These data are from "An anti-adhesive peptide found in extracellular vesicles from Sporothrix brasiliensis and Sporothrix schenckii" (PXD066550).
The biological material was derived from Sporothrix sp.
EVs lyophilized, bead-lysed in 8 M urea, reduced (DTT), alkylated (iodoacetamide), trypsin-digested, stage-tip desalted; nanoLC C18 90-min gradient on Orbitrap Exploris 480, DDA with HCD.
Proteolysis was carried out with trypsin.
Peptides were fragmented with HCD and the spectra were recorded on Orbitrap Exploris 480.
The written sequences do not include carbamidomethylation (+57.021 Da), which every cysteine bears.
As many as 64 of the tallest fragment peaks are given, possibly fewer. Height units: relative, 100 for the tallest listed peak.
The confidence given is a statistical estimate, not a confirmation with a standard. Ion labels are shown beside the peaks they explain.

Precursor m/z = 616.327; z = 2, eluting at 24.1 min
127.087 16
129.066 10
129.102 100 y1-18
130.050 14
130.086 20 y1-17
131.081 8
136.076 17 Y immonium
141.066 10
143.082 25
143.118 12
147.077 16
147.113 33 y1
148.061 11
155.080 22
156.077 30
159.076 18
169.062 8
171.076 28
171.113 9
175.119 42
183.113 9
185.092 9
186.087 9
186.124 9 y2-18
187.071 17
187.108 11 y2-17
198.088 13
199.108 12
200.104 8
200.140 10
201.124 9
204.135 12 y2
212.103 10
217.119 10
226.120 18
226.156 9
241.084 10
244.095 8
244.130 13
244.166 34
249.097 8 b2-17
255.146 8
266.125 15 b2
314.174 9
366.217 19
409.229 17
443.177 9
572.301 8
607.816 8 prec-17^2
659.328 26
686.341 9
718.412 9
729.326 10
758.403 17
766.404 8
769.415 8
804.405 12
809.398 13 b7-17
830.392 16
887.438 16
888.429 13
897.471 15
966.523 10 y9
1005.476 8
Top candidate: HQLGVYQTTGK, very likely
Monoisotopic mass: 1230.6357 Da; Share of listed intensity explained: 26%; Cleavages seen: 3 of 10; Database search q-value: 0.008